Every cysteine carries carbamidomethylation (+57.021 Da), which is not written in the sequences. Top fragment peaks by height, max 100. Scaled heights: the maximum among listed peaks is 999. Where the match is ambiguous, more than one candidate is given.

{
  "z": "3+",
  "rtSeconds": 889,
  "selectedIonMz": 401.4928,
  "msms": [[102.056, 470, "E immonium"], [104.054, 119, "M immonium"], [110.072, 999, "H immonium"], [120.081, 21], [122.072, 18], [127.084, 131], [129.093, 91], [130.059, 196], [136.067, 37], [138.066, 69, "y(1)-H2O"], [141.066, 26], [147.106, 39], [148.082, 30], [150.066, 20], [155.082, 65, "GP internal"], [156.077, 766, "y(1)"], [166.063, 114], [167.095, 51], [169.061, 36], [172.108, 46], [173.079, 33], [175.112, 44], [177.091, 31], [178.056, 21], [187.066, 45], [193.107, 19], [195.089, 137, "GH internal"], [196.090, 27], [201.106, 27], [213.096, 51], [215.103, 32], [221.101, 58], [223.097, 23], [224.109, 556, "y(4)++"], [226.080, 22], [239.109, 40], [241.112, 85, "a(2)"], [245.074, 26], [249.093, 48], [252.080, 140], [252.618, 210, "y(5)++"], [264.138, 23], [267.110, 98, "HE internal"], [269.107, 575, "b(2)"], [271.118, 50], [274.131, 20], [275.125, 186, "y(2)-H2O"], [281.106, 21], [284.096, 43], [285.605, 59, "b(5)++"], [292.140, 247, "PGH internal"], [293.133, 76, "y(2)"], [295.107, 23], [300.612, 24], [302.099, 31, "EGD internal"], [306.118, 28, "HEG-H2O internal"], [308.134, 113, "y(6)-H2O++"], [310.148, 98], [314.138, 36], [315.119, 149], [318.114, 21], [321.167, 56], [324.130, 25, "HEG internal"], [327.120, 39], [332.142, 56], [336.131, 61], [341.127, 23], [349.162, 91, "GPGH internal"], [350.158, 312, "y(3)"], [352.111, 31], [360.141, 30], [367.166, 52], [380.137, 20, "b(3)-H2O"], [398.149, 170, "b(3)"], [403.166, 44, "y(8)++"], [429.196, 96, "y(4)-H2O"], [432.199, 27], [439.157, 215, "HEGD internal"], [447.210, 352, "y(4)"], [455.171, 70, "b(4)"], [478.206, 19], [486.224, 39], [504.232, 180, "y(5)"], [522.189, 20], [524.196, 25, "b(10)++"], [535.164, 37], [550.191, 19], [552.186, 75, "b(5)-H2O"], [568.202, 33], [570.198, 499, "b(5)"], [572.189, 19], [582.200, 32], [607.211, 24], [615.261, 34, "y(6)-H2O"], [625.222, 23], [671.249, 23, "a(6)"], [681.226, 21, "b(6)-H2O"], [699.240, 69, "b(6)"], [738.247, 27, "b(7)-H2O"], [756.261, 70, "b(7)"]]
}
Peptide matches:
* MHEGDEGPGHH: 99%
Modified residues: none | Error: -0.4 ppm | Intensity explained: 73% | Bonds covered: 9 of 10 | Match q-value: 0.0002 | Taxon: Homo sapiens | Peptide ends: one end was not made by the enzyme

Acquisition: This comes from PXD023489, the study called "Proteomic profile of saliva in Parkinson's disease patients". Material from Homo sapiens was analysed. Sample conditions: material: saliva. Digestion enzyme: trypsin. Tandem mass spectra were obtained on Q Exactive.